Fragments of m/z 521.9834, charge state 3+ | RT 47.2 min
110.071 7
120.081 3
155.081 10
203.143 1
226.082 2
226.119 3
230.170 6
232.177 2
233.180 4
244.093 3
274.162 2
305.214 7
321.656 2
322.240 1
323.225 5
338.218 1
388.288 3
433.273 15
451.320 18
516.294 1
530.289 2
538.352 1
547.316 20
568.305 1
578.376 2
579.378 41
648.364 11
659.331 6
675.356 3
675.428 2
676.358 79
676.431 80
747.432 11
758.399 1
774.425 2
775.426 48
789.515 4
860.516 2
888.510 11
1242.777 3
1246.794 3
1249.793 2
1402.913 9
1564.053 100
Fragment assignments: 451.320 [y1]; 579.378 [y3]; 676.431 [y4]; 789.515 [y5]; 433.273 [b1]; 547.316 [b2]; 676.358 [b3]; 775.426 [b4]; 888.510 [b5]; 530.289 [b2-17]; 659.331 [b3-17]; 758.399 [b4-17]; 648.364 [a3]; 747.432 [a4]; 860.516 [a5]; 155.081 [internal-PG]; 226.082 [internal-NE-18]; 226.119 [internal-PGA]; 244.093 [internal-NE]; 305.214 [cleaved tag]
Peptide candidates:
1. (tmtpro)-QNEVLPGAK(tmtpro), probability 0.99
Modifications: a TMTpro tag on the N-terminus and a TMTpro tag on K9 | Elemental formula: C57[13C]14H120N14[15N]4O20 | Theoretical neutral mass: 1562.9277 Da | Error: +0.4 ppm | Matched intensity: 69% | Stretches of unproven order: G7-A8

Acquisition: The specimen is from Rattus norvegicus. Sample details: material: hippocampus; time: aged (70 weeks old at start); tmt mix: ethanol gavage and water gavage rats; fraction: 2. Proteolysis was carried out with trypsin. Acquisition was done on Q Exactive HF.